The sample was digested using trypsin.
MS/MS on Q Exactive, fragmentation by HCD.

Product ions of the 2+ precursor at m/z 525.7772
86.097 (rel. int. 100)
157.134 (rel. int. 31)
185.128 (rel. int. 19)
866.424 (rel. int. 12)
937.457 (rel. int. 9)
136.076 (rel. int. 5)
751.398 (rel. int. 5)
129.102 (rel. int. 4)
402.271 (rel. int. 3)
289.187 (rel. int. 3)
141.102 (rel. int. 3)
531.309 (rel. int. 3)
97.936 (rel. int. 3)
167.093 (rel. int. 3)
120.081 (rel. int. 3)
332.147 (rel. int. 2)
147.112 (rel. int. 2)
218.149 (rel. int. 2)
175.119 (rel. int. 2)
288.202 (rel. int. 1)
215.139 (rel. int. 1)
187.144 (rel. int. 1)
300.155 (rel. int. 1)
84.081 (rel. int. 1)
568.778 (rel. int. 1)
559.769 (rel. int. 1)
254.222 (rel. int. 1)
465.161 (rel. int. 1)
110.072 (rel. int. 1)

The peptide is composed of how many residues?
Number of residues: 10.

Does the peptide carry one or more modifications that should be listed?
Negative.

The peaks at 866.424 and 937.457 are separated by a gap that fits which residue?
For a gap of 71.033, the match is alanine (A), with residue mass 71.037.

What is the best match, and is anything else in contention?
IADGYELAAK, 0.99

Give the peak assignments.
- 147.11: y1
- 218.15: y2
- 289.19: y3
- 402.27: y4
- 531.31: y5
- 751.40: y7
- 866.42: y8
- 937.46: y9
- 185.13: b2
- 300.16: b3
- 129.10: y1-H2O
- 157.13: a2
- 465.16: internal DGYE
- 84.08: imm. K-NH3
- 86.10: imm. L/I
- 136.08: imm. Y

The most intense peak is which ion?
That peak, m/z 86.097, is imm. L/I: the immonium ion of leucine or isoleucine.

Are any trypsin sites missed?
None were missed.

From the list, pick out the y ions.
y1, y2, y3, y4, y5, y7, y8 and y9.

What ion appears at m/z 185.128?
The peak at m/z 185.128 is the ion b2, which here means the first 2 residues (IA), charge 1+.